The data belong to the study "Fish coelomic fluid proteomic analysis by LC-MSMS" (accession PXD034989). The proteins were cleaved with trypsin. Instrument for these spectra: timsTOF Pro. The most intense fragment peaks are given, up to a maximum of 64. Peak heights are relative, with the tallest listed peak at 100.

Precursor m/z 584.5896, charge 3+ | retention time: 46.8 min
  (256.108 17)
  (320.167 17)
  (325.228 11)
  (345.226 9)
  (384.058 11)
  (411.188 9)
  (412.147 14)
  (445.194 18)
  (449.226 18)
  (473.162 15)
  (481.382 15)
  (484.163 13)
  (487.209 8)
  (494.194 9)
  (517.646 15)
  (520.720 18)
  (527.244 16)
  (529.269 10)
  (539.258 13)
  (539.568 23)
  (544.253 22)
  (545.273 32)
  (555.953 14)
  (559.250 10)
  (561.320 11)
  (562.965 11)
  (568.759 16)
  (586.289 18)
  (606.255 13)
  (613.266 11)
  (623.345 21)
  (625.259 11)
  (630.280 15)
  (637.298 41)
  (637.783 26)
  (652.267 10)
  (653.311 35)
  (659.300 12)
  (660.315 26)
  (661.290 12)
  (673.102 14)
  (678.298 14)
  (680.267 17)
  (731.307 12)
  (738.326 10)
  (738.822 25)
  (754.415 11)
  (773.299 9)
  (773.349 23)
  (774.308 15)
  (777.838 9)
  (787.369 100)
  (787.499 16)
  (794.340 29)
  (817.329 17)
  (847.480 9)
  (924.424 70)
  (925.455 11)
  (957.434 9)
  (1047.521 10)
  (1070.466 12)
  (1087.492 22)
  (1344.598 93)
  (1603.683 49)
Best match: FEMAWYHQNPESGR
Match confidence: 99%
Mods: none
Chemical formula: C78H106N22O23S
Calculated monoisotopic mass: 1750.7522 Da
Explained intensity: 36%
Bond coverage: 8 of 13
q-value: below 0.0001
Precursor neutral mass: 1750.747 Da
Fragment matches:
  (256.108 17) <?>
  (320.167 17) <?>
  (325.228 11) <?>
  (345.226 9) <?>
  (384.058 11) <?>
  (411.188 9) <?>
  (412.147 14) <?>
  (445.194 18) <?>
  (449.226 18) <?>
  (473.162 15) <?>
  (481.382 15) <?>
  (484.163 13) <?>
  (487.209 8) <internal-WYH>
  (494.194 9) <?>
  (517.646 15) <?>
  (520.720 18) <?>
  (527.244 16) <?>
  (529.269 10) <?>
  (539.258 13) <?>
  (539.568 23) <?>
  (544.253 22) <y9 2+>
  (545.273 32) <y5>
  (555.953 14) <?>
  (559.250 10) <?>
  (561.320 11) <?>
  (562.965 11) <?>
  (568.759 16) <?>
  (586.289 18) <?>
  (606.255 13) <?>
  (613.266 11) <?>
  (623.345 21) <?>
  (625.259 11) <?>
  (630.280 15) <?>
  (637.298 41) <y10 2+>
  (637.783 26) <?>
  (652.267 10) <?>
  (653.311 35) <?>
  (659.300 12) <y6>
  (660.315 26) <?>
  (661.290 12) <?>
  (673.102 14) <?>
  (678.298 14) <?>
  (680.267 17) <?>
  (731.307 12) <?>
  (738.326 10) <y12 2+>
  (738.822 25) <?>
  (754.415 11) <?>
  (773.299 9) <?>
  (773.349 23) <?>
  (774.308 15) <?>
  (777.838 9) <?>
  (787.369 100) <y7>
  (787.499 16) <?>
  (794.340 29) <y13-NH3 2+>
  (817.329 17) <?>
  (847.480 9) <?>
  (924.424 70) <y8>
  (925.455 11) <?>
  (957.434 9) <?>
  (1047.521 10) <?>
  (1070.466 12) <y9-NH3>
  (1087.492 22) <y9>
  (1344.598 93) <y11>
  (1603.683 49) <?>